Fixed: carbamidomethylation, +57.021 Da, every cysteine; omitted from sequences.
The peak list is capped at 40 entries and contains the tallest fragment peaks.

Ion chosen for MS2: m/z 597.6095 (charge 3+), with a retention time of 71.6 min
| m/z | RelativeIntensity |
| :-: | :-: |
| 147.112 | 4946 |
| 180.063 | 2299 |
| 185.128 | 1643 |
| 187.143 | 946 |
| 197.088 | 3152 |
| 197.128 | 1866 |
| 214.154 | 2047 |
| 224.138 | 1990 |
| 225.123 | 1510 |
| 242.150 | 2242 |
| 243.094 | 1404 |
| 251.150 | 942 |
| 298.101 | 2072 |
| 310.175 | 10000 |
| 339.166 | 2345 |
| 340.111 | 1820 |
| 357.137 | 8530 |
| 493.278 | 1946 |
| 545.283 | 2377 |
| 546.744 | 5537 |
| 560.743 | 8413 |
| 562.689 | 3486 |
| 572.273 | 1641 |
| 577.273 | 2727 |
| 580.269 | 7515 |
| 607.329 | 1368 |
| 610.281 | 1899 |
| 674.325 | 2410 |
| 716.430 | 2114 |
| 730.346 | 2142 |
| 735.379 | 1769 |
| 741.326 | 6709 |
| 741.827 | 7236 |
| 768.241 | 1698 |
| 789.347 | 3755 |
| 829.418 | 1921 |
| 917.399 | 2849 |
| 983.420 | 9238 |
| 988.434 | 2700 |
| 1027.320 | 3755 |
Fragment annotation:
y1	147.112
y2	310.175
y4	572.273
b4	577.273
b8	983.420
b9++	560.743
b10++	610.281
b12++	741.326
b12++ 13C	741.827
Best match: YRQEFSGDHVFDYK, 90%
Modifications: none
Elemental formula: C82H111N21O25
Bonds covered: 6 of 13
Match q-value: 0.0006
From protein: Small ribosomal subunit protein bS18 (rpsR, Q6MPB8)
Species: Bdellovibrio bacteriovorus
Neutral mass: 1789.807 Da
Residues the ladder does not order: Y1-E4, F5-D8, F11-D12

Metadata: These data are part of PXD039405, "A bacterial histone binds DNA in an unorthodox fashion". Experimental condition: organism: Bdellovibrio bacteriovorus; material: cells; extract: whole cell extract; method: Q Exactive, HCD, 120 min gradient. The digestion used trypsin. The fragmentation method was HCD.